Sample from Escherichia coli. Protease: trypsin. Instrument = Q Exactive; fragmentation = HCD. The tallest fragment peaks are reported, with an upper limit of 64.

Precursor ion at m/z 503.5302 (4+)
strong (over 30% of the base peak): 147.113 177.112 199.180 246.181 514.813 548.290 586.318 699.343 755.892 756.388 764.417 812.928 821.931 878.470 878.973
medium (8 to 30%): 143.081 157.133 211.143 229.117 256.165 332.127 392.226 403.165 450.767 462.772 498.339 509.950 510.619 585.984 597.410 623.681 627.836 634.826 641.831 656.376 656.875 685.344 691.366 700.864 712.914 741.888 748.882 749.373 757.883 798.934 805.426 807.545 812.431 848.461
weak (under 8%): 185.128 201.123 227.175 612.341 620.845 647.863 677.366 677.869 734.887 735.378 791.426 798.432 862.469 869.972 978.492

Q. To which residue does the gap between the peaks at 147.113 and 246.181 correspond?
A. A residue mass of 99.068, that of valine (V), matches the observed gap of 99.068.

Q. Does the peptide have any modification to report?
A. No modification to report.

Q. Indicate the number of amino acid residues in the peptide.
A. It has 18 residues.

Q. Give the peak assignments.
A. 147.113 y1 +K | 246.181 y2 +V | 514.813 y8^2+ | 656.376 y11^2+ +APD | 712.914 y12^2+ +L | 764.417 y13^2+ +C | 509.950 y13^3+ | 821.931 y14^2+ +D | 548.290 y14^3+ | 878.470 y15^2+ +I | 585.984 y15^3+ | 623.681 y16^3+ +L | 143.081 b2 +AA | 256.165 b3 +L | 612.341 y10-17^2+ | 647.863 y11-17^2+ | 812.928 y14-18^2+ | 157.133 internal-AL-28 | 185.128 internal-AL | 199.180 internal-LI-28 | 201.123 internal-ID-28 | 227.175 internal-LI | 229.117 internal-ID | 332.127 internal-IDC | 403.165 internal-DCLA | 586.318 y15^3+ 13C | 656.875 y11^2+ 13C | 878.973 y15^2+ 13C

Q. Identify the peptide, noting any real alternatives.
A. AALIDCLAPDRRVEIEVK [almost certain]